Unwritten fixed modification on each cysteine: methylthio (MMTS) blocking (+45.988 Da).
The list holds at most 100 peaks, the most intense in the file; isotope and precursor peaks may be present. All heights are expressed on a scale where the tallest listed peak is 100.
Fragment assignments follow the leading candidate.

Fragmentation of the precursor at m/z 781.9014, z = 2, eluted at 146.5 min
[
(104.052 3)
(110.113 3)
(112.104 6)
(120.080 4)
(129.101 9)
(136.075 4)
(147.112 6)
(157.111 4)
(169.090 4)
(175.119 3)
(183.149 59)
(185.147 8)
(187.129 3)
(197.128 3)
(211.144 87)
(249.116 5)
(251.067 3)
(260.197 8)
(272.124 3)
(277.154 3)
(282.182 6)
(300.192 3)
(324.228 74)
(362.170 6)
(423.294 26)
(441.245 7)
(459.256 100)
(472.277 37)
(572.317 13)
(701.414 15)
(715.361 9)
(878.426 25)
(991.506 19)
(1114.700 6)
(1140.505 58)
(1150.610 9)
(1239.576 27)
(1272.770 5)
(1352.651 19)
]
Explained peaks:
211.144,b_2
324.228,b_3
183.149,a_2
1140.505,y_9
472.277,y_4
1239.576,y_10
423.294,b_4
878.426,y_7
991.506,y_8
1352.651,y_11
129.101,y_1-H2O
715.361,y_6
260.197,y_2
147.112,y_1
136.075,Imm-Y
277.154,int. LY
Proposed peptide: [+26.0157]-ALLVCLYDQPDLK (80%)
Neutral mass: 1561.788 Da

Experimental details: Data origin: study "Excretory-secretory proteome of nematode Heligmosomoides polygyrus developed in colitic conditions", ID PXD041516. Sampled organism(s): Heligmosomoides polygyrus bakeri. Conditions of this sample: material: excretory-secretory products; time: L4 stage (6 days post infection). Digested with trypsin. The mass spectrometer was LTQ Orbitrap Elite.